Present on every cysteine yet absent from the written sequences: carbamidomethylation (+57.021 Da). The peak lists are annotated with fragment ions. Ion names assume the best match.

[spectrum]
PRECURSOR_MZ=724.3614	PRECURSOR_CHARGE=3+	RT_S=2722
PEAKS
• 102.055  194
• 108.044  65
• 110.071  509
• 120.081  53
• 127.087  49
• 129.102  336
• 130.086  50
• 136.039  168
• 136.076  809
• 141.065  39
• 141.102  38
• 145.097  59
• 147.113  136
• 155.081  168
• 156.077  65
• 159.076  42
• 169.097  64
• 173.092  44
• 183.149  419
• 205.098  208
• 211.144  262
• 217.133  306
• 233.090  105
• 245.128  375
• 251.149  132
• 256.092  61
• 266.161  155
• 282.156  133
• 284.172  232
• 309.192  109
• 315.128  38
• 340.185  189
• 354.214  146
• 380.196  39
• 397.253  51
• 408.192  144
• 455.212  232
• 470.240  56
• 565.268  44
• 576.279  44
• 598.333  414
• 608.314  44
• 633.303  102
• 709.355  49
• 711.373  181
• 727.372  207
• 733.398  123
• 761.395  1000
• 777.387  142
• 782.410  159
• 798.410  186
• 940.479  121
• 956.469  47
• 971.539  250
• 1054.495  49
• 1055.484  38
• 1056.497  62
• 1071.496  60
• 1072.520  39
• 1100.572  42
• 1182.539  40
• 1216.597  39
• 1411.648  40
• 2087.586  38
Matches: unassigned

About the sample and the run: Digestion was done with trypsin. For these measurements the instrument was Q Exactive and fragmentation was done by HCD.